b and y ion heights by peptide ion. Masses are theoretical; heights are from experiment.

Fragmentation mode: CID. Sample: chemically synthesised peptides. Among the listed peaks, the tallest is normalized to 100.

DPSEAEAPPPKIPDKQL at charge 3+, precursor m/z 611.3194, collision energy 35
213.087	6	b2
252.145	1	y4++
260.160	4	y2
300.119	7	b3
300.671	1	y5++
357.213	2	y6++
388.255	3	y3
421.261	2	y7++
429.162	13	b4
469.787	3	y8++
500.199	16	b5
503.282	2	y4
518.313	11	y9++
560.269	3	b11++
566.840	100	y10++
600.335	21	y5
602.358	39	y11++
616.812	1	b12++
629.241	14	b6
665.338	1	b13++
666.880	40	y12++
700.278	30	b7
702.398	69	y13++
713.419	5	y6
722.851	3	b14++
766.920	33	y14++
786.899	12	b15++
797.331	5	b8
810.436	59	y15++
841.514	2	y7
850.928	6	b16++
858.962	1	y16++
894.384	2	b9
938.567	3	y8
991.437	1	b10
1035.620	4	y9
1119.532	1	b11
1132.672	5	y10
1203.710	1	y11
1232.616	3	b12
1444.695	1	b14

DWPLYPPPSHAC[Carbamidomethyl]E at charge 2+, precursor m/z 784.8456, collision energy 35
302.114	2	b2
308.091	1	y2
379.128	1	y3
399.166	3	y7++
399.166	3	b3
447.692	1	y8++
512.250	9	b4
516.187	1	y4
529.224	1	y9++
603.219	1	y5
631.304	2	b11++
634.292	51	y11++
675.314	62	b5
700.272	1	y6
711.319	8	b12++
727.332	6	y12++
772.366	2	b6
797.325	2	y7
869.419	1	b7
894.377	100	y8
966.472	1	b8
1053.504	1	b9
1057.441	11	y9
1170.525	1	y10
1261.600	1	b11
1267.578	3	y11
1421.631	1	b12

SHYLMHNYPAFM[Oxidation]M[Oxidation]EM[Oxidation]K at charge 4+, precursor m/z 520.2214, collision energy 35
147.113	1	y1
147.578	1	y2++
212.099	1	y3++
225.098	3	b2
251.126	1	b4++
257.120	1	b6+++
285.617	1	y4++
294.148	4	y2
295.134	2	b7+++
349.489	1	b8+++
359.134	15	y5++
381.840	3	b9+++
385.176	2	b6++
388.162	1	b3
405.519	4	b10+++
423.191	6	y3
432.669	27	y6++
442.198	4	b7++
454.541	4	b11+++
468.187	2	y7++
482.867	3	y11+++
501.246	5	b4
503.553	22	b12+++
523.729	4	b8++
552.565	6	b13+++
564.241	1	y13+++
570.226	28	y4
572.256	10	b9++
595.579	6	b14+++
598.245	3	y9++
607.774	100	b10++
618.596	4	y14+++
632.286	1	b5
644.591	20	b15+++
655.267	2	y10++
664.282	2	y15+++
681.308	56	b11++
717.262	20	y5
723.796	4	y11++
754.826	9	b12++
769.345	1	b6
828.344	3	b13++
864.330	6	y6
883.388	1	b7
892.865	2	b14++
927.390	1	y14++
935.367	1	y7
966.383	1	b15++
1032.420	1	y8
1046.451	1	b8
1143.504	1	b9
1214.541	1	b10
1361.609	1	b11